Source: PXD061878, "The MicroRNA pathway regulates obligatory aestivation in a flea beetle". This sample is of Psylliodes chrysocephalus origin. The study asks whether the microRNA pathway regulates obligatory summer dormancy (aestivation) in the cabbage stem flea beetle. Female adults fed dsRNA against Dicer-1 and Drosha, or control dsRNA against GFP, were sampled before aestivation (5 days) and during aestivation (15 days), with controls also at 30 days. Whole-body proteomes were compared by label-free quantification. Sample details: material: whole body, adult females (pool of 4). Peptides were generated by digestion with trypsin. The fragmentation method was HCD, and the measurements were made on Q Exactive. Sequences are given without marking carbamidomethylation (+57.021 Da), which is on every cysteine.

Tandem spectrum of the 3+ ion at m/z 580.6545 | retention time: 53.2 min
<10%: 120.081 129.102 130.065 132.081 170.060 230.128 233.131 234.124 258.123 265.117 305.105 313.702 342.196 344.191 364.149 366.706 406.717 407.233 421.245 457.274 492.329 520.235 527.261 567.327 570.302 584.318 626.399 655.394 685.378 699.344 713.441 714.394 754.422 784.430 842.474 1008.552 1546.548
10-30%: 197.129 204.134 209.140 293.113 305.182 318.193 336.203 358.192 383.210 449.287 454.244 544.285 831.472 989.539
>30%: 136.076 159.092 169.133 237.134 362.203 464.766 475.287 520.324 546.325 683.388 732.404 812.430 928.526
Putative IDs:
1. HVVIAYEPVWAIGTGK [secure]
Theoretical neutral mass: 1738.9406 Da
Mass error: +0.6 ppm
Backbone bonds with an ion: 13 of 15
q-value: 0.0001
Source protein: Triosephosphate isomerase (PSYICH_LOCUS10982, A0A9P0GCX0)
Protein positions: 164-179
Neutral mass: 1738.942 Da
Annotated peaks: y1-H2O 129.102, imm Y 136.076, imm W 159.092, internal PV-CO 169.133, internal PV 197.129, y2 204.134, a2 209.140, internal WA-CO 230.128, b2 237.134, internal WA 258.123, internal YE-CO 265.117, internal YE 293.113, y3 305.182, b3-H2O 318.193, b3 336.203, b6++ 342.196, y4-H2O 344.191, y7-NH3++ 358.192, y4 362.203, internal AYE 364.149, y7++ 366.706, internal PVW 383.210, b7++ 406.717, y8-H2O++ 407.233, b4 449.287, internal PVWA 454.244, y5-H2O 457.274, y9++ 464.766, y5 475.287, a5 492.329, b5 520.324, y6 546.325, internal PVWAI 567.327, a6 655.394, b6 683.388, y7-H2O 714.394, y7 732.404, a7 784.430, b7 812.430, y8 831.472, y9 928.526, b9 1008.552